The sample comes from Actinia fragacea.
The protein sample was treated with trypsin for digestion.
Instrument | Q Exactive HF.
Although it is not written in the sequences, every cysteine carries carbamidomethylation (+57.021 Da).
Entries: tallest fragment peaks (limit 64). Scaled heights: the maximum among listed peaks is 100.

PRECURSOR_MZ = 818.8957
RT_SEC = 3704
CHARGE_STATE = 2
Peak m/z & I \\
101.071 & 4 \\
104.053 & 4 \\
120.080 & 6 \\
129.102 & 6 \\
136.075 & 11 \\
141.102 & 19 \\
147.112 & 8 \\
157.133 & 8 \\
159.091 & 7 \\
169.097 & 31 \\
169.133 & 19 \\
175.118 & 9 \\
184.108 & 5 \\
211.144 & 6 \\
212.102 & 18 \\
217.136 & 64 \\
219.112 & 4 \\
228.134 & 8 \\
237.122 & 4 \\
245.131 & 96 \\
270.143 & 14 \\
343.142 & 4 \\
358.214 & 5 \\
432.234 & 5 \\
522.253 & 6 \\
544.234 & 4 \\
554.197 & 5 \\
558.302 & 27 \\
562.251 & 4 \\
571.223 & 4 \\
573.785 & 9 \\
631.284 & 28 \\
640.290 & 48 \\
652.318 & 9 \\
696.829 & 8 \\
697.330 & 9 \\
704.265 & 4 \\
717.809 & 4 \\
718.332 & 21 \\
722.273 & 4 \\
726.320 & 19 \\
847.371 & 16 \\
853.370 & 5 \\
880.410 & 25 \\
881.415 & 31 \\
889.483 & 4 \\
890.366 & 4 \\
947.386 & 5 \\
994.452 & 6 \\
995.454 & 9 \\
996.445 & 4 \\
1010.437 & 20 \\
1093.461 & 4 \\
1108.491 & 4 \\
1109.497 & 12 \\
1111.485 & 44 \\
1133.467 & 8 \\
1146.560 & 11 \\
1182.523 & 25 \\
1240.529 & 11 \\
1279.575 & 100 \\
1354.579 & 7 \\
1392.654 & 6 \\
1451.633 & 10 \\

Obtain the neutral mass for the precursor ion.
1635.777 Da, calculated as (m/z − 1.00728) × 2.

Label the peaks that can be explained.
{"immonium M": 104.053, "y1-H2O": 129.102, "immonium Y": 136.075, "PA-CO internal": 141.102, "y1": 147.112, "immonium W": 159.091, "PA internal": 169.097, "IP internal": 211.144, "a2": 217.136, "b2": 245.131, "PAT internal": 270.143, "b3": 358.214, "y5": 558.302, "PATYE internal": 562.251, "y11-H2O^2": 631.284, "y11^2": 640.290, "y12^2": 696.829, "y12^2 iso1": 697.330, "y6": 718.332, "y7": 847.371, "y8": 1010.437, "y9": 1111.485, "y10": 1182.523, "y11": 1279.575, "y12": 1392.654}

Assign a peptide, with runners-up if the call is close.
LMIPATYECPAGWK, secure